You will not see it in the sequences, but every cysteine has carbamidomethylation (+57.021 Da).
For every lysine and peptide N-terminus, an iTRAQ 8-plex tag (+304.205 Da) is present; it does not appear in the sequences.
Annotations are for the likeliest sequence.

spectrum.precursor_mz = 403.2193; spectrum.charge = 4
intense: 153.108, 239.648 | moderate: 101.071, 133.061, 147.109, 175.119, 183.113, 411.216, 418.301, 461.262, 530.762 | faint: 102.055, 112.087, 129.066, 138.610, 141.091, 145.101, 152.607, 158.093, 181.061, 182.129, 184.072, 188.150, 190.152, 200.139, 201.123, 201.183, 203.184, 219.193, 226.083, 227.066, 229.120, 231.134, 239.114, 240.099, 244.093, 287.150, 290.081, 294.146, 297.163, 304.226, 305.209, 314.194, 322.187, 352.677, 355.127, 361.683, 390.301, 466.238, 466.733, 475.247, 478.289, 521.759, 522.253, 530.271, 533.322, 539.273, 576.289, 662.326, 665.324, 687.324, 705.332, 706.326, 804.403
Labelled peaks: 175.12 -> y1 +R | 478.29 -> y3 +FR | 239.65 -> y3²⁺ | 297.16 -> y4²⁺ +D | 361.68 -> y5²⁺ +E | 411.22 -> y6²⁺ +V | 475.25 -> y7²⁺ +Q | 539.27 -> y8²⁺ +Q | 418.30 -> b1 +L | 533.32 -> b2 +D | 158.09 -> y1-NH3 | 314.19 -> y2-NH3 | 461.26 -> y3-NH3 | 231.13 -> y3-NH3²⁺ | 576.29 -> y4-NH3 | 705.33 -> y5-NH3 | 352.68 -> y5-H2O²⁺ | 804.40 -> y6-NH3 | 466.24 -> y7-H2O²⁺ | 466.73 -> y7-NH3²⁺ | 530.27 -> y8-H2O²⁺ | 530.76 -> y8-NH3²⁺ | 390.30 -> a1 | 101.07 -> imm(Q) | 102.06 -> imm(E) | 112.09 -> imm(R-NH3)
Candidates, best first:
  LDQQVEDFRR [very strong, 99%]
Modifications: only the fixed ones; Elemental formula: C62[13C]7H112N21[15N]O22; Calculated monoisotopic mass: 1608.8527 Da; Bond coverage: 8 of 9; Precursor neutral mass: 1608.848 Da

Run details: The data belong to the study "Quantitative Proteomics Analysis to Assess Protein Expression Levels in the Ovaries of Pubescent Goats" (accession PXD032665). Species of origin: Capra hircus. Recorded for this sample: strain: Anhui white goat; material: ovary; itraq mix: prepubertal and pubertal ovaries. Cleaved with trypsin. What were the spectra measured on? Q Exactive HF.